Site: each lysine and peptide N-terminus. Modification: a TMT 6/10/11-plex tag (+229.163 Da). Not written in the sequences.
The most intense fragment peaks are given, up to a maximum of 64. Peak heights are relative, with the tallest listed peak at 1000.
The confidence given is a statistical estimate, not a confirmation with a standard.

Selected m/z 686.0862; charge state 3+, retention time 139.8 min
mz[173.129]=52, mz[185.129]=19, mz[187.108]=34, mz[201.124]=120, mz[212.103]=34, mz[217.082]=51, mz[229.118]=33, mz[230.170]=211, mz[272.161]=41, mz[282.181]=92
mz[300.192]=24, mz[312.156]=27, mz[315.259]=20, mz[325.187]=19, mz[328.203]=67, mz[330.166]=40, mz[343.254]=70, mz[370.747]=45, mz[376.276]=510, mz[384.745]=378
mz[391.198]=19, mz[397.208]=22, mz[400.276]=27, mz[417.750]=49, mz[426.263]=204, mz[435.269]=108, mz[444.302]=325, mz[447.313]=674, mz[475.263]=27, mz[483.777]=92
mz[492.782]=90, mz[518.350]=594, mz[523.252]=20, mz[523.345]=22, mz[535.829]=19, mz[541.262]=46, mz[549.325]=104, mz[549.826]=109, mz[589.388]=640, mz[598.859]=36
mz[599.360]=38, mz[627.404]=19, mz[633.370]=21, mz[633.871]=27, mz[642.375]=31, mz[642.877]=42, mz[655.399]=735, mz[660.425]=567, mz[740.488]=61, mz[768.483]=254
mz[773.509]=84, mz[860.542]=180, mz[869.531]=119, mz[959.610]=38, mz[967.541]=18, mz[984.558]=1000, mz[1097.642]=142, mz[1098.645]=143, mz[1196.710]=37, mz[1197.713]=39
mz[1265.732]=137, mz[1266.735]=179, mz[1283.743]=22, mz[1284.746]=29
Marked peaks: 376.276 [y1+] | 447.313 [y2+] | 518.350 [y3+] | 589.388 [y4+] | 660.425 [y5+] | 773.509 [y6+] | 860.542 [y7+] | 959.610 [y8+] | 343.254 [b1+] | 444.302 [b2+] | 655.399 [b4+] | 768.483 [b5+] | 869.531 [b6+] | 984.558 [b7+] | 1097.642 [b8+] | 1196.710 [b9+] | 1283.743 [b10+] | 523.345 [b3-H2O+] | 1265.732 [b10-H2O+] | 315.259 [a1+] | 627.404 [a4+] | 740.488 [a5+] | 173.129 [int(SI-CO)] | 185.129 [int(IA)] | 187.108 [int(VS)] | 201.124 [int(SI)] | 212.103 [int(PN)] | 217.082 [int(TD)] | 229.118 [int(DI)] | 272.161 [int(SIA)] | 282.181 [int(IVS-H2O)] | 300.192 [int(IVS)] | 312.156 [int(ITD-H2O)] | 325.187 [int(PNI)] | 330.166 [int(ITD)] | 541.262 [int(PNITD)] | 230.170 [cleaved tag] | 1098.645 [b8+ iso1] | 1197.713 [b9+ iso1] | 1266.735 [b10-H2O+ iso1] | 1284.746 [b10+ iso1]
Best hit: LTPNITDIVSIAAAAK
Assignment confidence: 0.99
PTMs: only the fixed ones
Theoretical neutral mass: 2055.2345 Da
Precursor mass error: +1.1 ppm
Cleavages seen: 14 of 15
Protein match: Dihydropyrimidine dehydrogenase [NADP(+)] (su(r), Q4TWT4)
Position in protein: 705-720
Organism: Drosophila melanogaster
Order not shown by the fragments: P3-N4

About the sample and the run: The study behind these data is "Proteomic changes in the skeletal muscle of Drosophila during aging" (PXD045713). Source organism: Drosophila melanogaster. Recorded for this sample: run type: fraction series; strain: w1118; material: thorax (skeletal muscle), male; mixed conditions: age 1 week and 8 weeks; fraction: 15. For digestion, trypsin was used. The mass spectrometer used was Orbitrap Fusion, with HCD as the fragmentation method.